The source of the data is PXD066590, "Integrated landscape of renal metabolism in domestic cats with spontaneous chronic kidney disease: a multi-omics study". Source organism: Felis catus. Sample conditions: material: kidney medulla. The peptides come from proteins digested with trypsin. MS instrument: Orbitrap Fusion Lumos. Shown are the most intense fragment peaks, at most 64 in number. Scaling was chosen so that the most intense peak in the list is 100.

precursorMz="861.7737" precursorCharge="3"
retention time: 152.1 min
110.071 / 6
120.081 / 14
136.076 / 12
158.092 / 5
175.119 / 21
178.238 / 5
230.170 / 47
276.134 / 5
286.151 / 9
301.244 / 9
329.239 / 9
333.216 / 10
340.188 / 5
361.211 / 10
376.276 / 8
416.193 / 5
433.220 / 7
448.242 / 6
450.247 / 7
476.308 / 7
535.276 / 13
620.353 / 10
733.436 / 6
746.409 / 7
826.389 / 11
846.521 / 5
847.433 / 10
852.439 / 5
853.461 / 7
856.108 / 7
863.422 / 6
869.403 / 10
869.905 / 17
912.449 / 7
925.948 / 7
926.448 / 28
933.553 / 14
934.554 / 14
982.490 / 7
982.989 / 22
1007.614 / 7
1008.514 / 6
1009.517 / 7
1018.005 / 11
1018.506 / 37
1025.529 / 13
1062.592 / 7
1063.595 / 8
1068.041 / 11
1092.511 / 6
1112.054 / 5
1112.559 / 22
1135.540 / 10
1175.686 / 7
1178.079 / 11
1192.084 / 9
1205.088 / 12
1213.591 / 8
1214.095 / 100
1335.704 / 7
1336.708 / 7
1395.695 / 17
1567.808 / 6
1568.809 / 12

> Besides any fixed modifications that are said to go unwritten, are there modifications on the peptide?
Yes. Modification list: a TMT 6/10/11-plex tag on the N-terminus and carbamidomethylation on C10.

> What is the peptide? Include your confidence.
(tmt)-MSSPTETERC(cam)IESLIAVFQR 99%

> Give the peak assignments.
175.119 [y1]; 450.247 [y3]; 620.353 [y5]; 733.436 [y6]; 846.521 [y7]; 933.553 [y8]; 1062.592 [y9]; 1175.686 [y10]; 1335.704 [y11]; 746.409 [y12(2+)]; 1112.054 [y19(2+)]; 361.211 [b1]; 448.242 [b2]; 535.276 [b3]; 1092.511 [b8]; 869.403 [b13(2+)]; 925.948 [b14(2+)]; 982.490 [b15(2+)]; 1018.005 [b16(2+)]; 158.092 [y1-NH3]; 286.151 [y2-NH3]; 433.220 [y3-NH3]; 333.216 [a1]; 856.108 [precursor-NH3(3+)]; 120.081 [immonium F]; 230.170 [intact tag]; 869.905 [b13(2+) iso1]; 934.554 [y8 iso1]; 1063.595 [y9 iso1]; 1336.708 [y11 iso1]

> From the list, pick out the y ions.
y1, y3, y5, y6, y7, y8, y9, y10, y11, y12 and y19.

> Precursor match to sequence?
Taking 861.7751 as the calculated m/z, the error equals -1.7 ppm.

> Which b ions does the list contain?
b1, b2, b3, b8, b13, b14, b15 and b16.

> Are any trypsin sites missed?
The number of missed sites is 1: after R9.